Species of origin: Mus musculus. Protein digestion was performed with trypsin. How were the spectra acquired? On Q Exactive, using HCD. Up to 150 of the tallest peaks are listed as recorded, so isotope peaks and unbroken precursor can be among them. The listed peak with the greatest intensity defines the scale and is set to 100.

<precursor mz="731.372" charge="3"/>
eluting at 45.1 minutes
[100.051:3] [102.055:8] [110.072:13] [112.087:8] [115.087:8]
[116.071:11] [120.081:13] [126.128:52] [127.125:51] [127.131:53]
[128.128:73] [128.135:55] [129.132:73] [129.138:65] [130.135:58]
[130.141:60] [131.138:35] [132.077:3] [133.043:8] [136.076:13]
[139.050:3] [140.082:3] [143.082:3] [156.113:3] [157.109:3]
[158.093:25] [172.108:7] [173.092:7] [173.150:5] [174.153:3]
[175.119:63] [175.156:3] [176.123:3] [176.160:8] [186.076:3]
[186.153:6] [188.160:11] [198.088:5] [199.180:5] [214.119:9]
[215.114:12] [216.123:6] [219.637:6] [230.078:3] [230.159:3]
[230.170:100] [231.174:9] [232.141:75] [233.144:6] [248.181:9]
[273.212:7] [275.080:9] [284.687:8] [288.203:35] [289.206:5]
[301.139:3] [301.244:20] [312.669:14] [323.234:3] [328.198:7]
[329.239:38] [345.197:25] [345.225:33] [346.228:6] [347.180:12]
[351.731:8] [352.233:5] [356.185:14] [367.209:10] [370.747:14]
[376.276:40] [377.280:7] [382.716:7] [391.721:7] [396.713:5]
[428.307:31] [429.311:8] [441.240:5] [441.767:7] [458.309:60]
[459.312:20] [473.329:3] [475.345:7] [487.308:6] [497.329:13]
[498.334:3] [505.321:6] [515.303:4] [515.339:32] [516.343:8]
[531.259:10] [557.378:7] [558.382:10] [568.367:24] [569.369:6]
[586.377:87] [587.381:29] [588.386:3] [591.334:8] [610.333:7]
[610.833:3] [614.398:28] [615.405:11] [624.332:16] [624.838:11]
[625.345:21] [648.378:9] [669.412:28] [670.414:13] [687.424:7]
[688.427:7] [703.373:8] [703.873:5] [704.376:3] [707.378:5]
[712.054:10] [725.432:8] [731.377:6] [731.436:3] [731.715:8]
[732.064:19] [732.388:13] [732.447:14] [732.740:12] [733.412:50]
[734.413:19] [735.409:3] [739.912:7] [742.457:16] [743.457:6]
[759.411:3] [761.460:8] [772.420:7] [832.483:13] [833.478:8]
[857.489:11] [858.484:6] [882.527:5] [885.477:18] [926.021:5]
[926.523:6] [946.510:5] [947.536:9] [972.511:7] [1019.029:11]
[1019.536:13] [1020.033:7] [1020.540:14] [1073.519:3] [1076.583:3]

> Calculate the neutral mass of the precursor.
2191.094 Da; that is (m/z − 1.00728) times 3.

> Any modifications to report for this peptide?
Yes. Modification entry: a TMT 6/10/11-plex tag on the N-terminus, oxidation on M5 and carbamidomethylation on C8.

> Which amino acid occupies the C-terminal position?
R, arginine.

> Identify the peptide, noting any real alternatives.
[+229.1629]-VVSAM[+15.9949]VNC[+57.0215]NDDQGVLLGR
Conf.: secure, 99%

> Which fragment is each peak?
175.119 -> y1; 232.141 -> y2; 345.225 -> y3; 458.309 -> y4; 557.378 -> y5; 614.398 -> y6; 742.457 -> y7; 857.489 -> y8; 972.511 -> y9; 329.239 -> b1; 428.307 -> b2; 515.339 -> b3; 586.377 -> b4; 733.412 -> b5; 832.483 -> b6; 157.109 -> y1-H2O; 158.093 -> y1-NH3; 215.114 -> y2-NH3; 328.198 -> y3-NH3; 725.432 -> y7-NH3; 497.329 -> b3-H2O; 568.367 -> b4-H2O; 669.412 -> b5-CH4SO; 882.527 -> b7-CH4SO; 301.244 -> a1; 558.382 -> a4; 731.377 -> parent^3+; 214.119 -> int. VN; 230.078 -> int. ND; 275.080 -> int. NC[+57.0215]; 112.087 -> imm. R-NH3; 133.043 -> imm. C(cam); 230.170 -> cleaved tag; 126.128 -> tag reporter; 127.125 -> tag reporter; 127.131 -> tag reporter; 128.128 -> tag reporter; 128.135 -> tag reporter; 129.132 -> tag reporter; 129.138 -> tag reporter; 130.135 -> tag reporter; 130.141 -> tag reporter; 131.138 -> tag reporter; 176.123 -> y1 iso1; 231.174 -> cleaved tag iso1; 233.144 -> y2 iso1; 346.228 -> y3 iso1; 429.311 -> b2 iso1; 459.312 -> y4 iso1; 498.334 -> b3-H2O iso1; 516.343 -> b3 iso1; 569.369 -> b4-H2O iso1; 587.381 -> b4 iso1; 588.386 -> b4 iso2; 615.405 -> y6 iso1; 670.414 -> b5-CH4SO iso1; 731.715 -> parent^3+ iso1; 734.413 -> b5 iso1; 743.457 -> y7 iso1

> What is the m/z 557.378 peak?
You are looking at y5 at m/z 557.378, which corresponds to the last 5 residues (VLLGR), charge 1+.

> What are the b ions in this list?
b1, b2, b3, b4, b5 and b6.